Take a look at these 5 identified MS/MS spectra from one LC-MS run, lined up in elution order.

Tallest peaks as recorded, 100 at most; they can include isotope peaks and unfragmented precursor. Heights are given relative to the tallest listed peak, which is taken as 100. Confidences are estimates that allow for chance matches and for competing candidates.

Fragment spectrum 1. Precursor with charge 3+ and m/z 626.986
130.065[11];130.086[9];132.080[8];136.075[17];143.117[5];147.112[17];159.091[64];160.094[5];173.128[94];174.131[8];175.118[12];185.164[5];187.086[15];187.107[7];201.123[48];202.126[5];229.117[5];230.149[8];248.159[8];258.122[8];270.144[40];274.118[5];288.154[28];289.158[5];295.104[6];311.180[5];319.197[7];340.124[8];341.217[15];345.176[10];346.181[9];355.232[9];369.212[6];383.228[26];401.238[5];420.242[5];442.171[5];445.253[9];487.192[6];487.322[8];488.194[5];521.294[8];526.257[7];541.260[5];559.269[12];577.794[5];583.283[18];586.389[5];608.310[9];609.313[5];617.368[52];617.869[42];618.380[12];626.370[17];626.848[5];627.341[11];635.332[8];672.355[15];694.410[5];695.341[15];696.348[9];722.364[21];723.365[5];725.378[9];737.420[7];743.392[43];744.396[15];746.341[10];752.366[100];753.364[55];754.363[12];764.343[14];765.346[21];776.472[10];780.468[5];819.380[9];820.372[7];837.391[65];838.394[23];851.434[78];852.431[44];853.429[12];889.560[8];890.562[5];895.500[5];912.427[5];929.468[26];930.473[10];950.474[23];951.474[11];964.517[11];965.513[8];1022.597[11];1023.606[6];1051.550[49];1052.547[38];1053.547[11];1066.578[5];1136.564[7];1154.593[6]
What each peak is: 147.11 y1, 248.16 y2, 319.20 y3, 420.24 y4, 521.29 y5, 635.33 y6, 722.36 y7, 837.39 y8, 950.47 y9, 1136.56 y10, 559.27 b5, 672.36 b6, 743.39 b7, 929.47 b8, 130.09 y1-NH3, 230.15 y2-H2O, 819.38 y8-H2O, 820.37 y8-NH3, 541.26 b5-H2O, 725.38 b7-H2O, 159.09 W immonium, 160.09 W immonium M+1, 723.37 y7 M+1, 744.40 b7 M+1, 838.39 y8 M+1, 930.47 b8 M+1, 951.47 y9 M+1
Hits: {"KAEETIAWLDSNTTATK": "99%"}
PTMs: none | Backbone bonds with an ion: 12 of 16 | Organism: Saccharomyces cerevisiae | Measured neutral mass: 1877.936 Da

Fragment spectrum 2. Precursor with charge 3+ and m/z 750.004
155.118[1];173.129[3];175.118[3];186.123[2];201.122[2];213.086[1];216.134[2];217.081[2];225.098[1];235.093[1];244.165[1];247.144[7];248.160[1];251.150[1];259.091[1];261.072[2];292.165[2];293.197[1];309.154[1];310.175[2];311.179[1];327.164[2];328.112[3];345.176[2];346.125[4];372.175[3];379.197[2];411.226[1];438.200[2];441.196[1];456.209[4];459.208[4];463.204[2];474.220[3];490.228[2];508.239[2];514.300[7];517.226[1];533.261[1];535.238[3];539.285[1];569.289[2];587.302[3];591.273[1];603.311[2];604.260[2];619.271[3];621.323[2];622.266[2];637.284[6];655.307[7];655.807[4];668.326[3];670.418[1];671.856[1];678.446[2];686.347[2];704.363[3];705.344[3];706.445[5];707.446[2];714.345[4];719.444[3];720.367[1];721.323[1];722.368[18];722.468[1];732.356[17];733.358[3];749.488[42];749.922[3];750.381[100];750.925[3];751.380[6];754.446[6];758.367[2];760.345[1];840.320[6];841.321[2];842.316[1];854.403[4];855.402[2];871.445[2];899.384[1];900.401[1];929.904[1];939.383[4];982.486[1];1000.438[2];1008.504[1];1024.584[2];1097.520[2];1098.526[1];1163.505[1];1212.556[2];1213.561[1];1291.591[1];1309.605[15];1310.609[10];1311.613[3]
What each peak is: 310.18 y2, 411.23 y3, 539.29 y4, 668.33 y5, 854.40 y6, 982.49 y7, 1097.52 y8, 1212.56 y9, 1309.61 y10, 655.31 y10++, 533.26 b5, 840.32 b8, 939.38 b9, 292.17 y2-H2O, 1291.59 y10-H2O, 261.07 b2-NH3, 328.11 int. PDD, 456.21 int. PDDK, 311.18 y2 M+1, 655.81 y10++ M+1, 841.32 b8 M+1, 855.40 y6 M+1, 1098.53 y8 M+1, 1213.56 y9 M+1, 1310.61 y10 M+1, 1311.61 y10 M+2
Hits: {"KC(mmts)IAAC(mmts)TGVPDDKWEQTYK": "99%"}
PTMs: methylthio (MMTS) blocking on C2 and methylthio (MMTS) blocking on C6 | Backbone bonds with an ion: 11 of 18 | Organism: Saccharomyces cerevisiae | Measured neutral mass: 2246.990 Da

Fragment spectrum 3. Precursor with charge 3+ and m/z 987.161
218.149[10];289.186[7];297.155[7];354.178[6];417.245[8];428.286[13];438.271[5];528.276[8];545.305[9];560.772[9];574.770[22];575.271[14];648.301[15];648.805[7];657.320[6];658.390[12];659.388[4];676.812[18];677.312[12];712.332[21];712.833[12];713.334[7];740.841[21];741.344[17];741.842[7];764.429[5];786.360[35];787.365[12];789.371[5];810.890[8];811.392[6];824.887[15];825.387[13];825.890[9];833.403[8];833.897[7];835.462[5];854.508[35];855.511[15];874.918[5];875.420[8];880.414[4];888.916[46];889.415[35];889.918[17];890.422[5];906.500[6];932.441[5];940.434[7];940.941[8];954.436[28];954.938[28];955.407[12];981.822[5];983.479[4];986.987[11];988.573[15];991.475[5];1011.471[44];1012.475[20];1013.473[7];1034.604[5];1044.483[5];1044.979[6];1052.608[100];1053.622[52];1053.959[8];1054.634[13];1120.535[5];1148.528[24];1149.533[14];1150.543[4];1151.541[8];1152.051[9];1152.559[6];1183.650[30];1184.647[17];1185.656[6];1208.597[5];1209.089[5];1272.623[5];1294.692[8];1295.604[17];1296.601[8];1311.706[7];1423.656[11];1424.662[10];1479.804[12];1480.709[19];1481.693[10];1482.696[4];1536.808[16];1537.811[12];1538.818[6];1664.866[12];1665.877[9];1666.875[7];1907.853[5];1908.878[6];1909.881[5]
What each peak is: 218.15 y2, 289.19 y3, 417.25 y4, 545.31 y5, 658.39 y6, 854.51 y8, 1052.61 y10, 1183.65 y11, 1311.71 y12, 1479.80 y14, 1536.81 y15, 1664.87 y17, 528.28 b4, 657.32 b5, 786.36 b6, 1011.47 b8, 1148.53 b9, 574.77 b9++, 1295.60 b10, 648.30 b10++, 676.81 b11++, 1423.66 b12, 712.33 b12++, 740.84 b13++, 789.37 b14++, 824.89 b15++, 888.92 b16++, 1907.85 b17, 954.44 b17++, 1151.54 b21++, 1034.60 y10-H2O, 1294.69 y12-NH3, 880.41 b16-NH3++, 1044.48 b19-H2O++, 983.48 a8, 1120.54 a9, 297.16 int. PAQ, 354.18 int. GPAQ, 438.27 int. PVLQ, 575.27 b9++ M+1, 648.81 b10++ M+1, 659.39 y6 M+1, 677.31 b11++ M+1, 712.83 b12++ M+1, 713.33 b12++ M+2, 741.34 b13++ M+1, 741.84 b13++ M+2, 787.37 b6 M+1, 825.39 b15++ M+1, 825.89 b15++ M+2, 855.51 y8 M+1, 889.42 b16++ M+1, 889.92 b16++ M+2, 890.42 b16++ M+3, 954.94 b17++ M+1, 1012.48 b8 M+1, 1013.47 b8 M+2, 1044.98 b19-H2O++ M+1, 1149.53 b9 M+1, 1150.54 b9 M+2, 1152.05 b21++ M+1, 1152.56 b21++ M+2, 1184.65 y11 M+1, 1185.66 y11 M+2, 1296.60 b10 M+1, 1424.66 b12 M+1, 1537.81 y15 M+1, 1538.82 y15 M+2, 1665.88 y17 M+1, 1666.88 y17 M+2
Hits: {"(ac)-SLEREEPQHFGAGPAQMPTPVLQQAAK": "99%"}
PTMs: acetylation on the N-terminus | Backbone bonds with an ion: 19 of 26 | Organism: Saccharomyces cerevisiae | Measured neutral mass: 2958.461 Da

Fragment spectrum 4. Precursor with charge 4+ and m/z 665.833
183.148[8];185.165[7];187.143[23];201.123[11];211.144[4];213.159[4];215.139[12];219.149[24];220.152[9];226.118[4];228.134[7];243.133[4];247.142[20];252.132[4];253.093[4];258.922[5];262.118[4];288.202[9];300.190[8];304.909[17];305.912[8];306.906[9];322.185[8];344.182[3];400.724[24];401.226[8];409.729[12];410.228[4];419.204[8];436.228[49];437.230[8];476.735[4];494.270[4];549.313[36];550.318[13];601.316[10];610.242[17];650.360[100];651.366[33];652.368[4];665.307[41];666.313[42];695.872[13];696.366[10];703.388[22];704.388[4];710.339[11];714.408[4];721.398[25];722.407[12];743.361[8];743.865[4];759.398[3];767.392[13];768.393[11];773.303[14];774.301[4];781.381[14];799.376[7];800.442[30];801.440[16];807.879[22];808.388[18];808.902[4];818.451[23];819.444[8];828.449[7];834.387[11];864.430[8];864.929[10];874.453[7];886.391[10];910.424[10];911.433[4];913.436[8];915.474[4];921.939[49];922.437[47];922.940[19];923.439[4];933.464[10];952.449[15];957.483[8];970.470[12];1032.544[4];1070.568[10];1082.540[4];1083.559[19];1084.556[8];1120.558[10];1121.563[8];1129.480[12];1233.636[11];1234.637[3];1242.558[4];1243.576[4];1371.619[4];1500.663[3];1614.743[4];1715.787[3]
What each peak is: 322.19 y2, 436.23 y3, 549.31 y4, 650.36 y5, 721.40 y6, 818.45 y7, 409.73 y7++, 933.46 y8, 601.32 b5, 714.41 b6, 828.45 b7, 957.48 b8, 1070.57 b9, 1233.64 b10, 743.36 b12++, 1614.74 b13, 807.88 b13++, 864.43 b14++, 921.94 b15++, 970.47 b16++, 419.20 y3-NH3, 703.39 y6-H2O, 800.44 y7-H2O, 400.72 y7-H2O++, 915.47 y8-H2O, 799.38 b13-NH3++, 913.44 b15-NH3++, 187.14 int. TL-CO, 215.14 int. TL, 228.13 int. IN, 243.13 int. LE, 253.09 int. HD, 262.12 int. NF, 344.18 int. TLE, 401.23 y7-H2O++ M+1, 410.23 y7++ M+1, 437.23 y3 M+1, 550.32 y4 M+1, 651.37 y5 M+1, 652.37 y5 M+2, 704.39 y6-H2O M+1, 722.41 y6 M+1, 743.87 b12++ M+1, 801.44 y7-H2O M+1, 808.39 b13++ M+1, 864.93 b14++ M+1, 922.44 b15++ M+1, 922.94 b15++ M+2, 923.44 b15++ M+3, 1234.64 b10 M+1
Hits: {"KTLEEINELYHDEIDPATLNFR": "99%"}
PTMs: none | Backbone bonds with an ion: 15 of 21 | Organism: Saccharomyces cerevisiae | Measured neutral mass: 2659.303 Da

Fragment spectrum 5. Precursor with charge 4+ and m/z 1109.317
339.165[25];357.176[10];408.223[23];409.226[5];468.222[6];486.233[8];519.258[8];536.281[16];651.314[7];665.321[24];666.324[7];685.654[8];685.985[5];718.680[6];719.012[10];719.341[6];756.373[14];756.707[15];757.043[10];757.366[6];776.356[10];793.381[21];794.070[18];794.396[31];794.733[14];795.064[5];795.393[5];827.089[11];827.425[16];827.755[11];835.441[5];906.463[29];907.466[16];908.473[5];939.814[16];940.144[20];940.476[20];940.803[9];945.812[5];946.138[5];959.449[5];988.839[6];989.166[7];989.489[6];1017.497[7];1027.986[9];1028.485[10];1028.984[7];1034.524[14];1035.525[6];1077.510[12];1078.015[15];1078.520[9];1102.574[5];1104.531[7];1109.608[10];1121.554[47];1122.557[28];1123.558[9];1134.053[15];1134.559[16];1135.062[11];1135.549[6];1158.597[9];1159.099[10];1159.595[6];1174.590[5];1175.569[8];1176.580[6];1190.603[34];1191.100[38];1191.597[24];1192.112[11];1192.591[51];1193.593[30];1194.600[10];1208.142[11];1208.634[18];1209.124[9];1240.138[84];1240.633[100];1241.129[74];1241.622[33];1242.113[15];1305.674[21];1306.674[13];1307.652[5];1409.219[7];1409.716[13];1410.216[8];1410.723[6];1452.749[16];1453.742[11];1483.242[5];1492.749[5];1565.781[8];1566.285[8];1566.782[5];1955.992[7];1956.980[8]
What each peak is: 408.22 y3, 536.28 y4, 665.32 y5, 793.38 y6, 906.46 y7, 1034.52 y8, 1121.55 y9, 1192.59 y10, 1305.67 y11, 1452.75 y12, 1955.99 y17, 959.45 b17++, 1027.99 b18++, 685.65 b18+++, 1077.51 b19++, 718.68 b19+++, 1134.05 b20++, 756.37 b20+++, 1190.60 b21++, 794.07 b21+++, 1240.14 b22++, 827.09 b22+++, 945.81 b26+++, 519.26 y4-NH3, 776.36 y6-NH3, 1017.50 y8-NH3, 1104.53 y9-NH3, 1174.59 y10-H2O, 1175.57 y10-NH3, 757.37 b13-H2O++, 1409.22 b26-H2O++, 1409.72 b26-NH3++, 1483.24 b27-NH3++, 357.18 int. PTAS, 651.31 int. PTASFF, 409.23 y3 M+1, 666.32 y5 M+1, 685.99 b18+++ M+1, 719.01 b19+++ M+1, 719.34 b19+++ M+2, 756.71 b20+++ M+1, 757.04 b20+++ M+2, 827.43 b22+++ M+1, 827.76 b22+++ M+2, 907.47 y7 M+1, 908.47 y7 M+2, 1028.49 b18++ M+1, 1028.98 b18++ M+2, 1035.53 y8 M+1, 1078.02 b19++ M+1, 1078.52 b19++ M+2, 1122.56 y9 M+1, 1123.56 y9 M+2, 1134.56 b20++ M+1, 1135.06 b20++ M+2, 1176.58 y10-NH3 M+1, 1191.10 b21++ M+1, 1191.60 b21++ M+2, 1193.59 y10 M+1, 1194.60 y10 M+2, 1240.63 b22++ M+1, 1241.13 b22++ M+2, 1241.62 b22++ M+3, 1306.67 y11 M+1, 1410.22 b26-NH3++ M+1, 1410.72 b26-NH3++ M+2, 1453.74 y12 M+1, 1956.98 y17 M+1
Hits: {"(ac)-M(ox)DAYSTRPLTLSHGSLEHVLLVPTASFFIASQLQEQFNK": "98%"}
PTMs: acetylation on the N-terminus and oxidation on M1 | Backbone bonds with an ion: 17 of 38 | Organism: Saccharomyces cerevisiae | Measured neutral mass: 4433.239 Da

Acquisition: Taxon: Saccharomyces cerevisiae. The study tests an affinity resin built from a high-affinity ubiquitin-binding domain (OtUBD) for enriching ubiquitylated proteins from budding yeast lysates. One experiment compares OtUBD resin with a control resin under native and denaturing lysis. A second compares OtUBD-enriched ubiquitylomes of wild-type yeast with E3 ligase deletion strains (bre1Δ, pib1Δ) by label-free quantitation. Sample conditions: material: whole cell lysate, affinity pulldown eluate; medium: YPD; time: mid-exponential phase. Digestion protease: trypsin. Spectra were acquired on Q Exactive.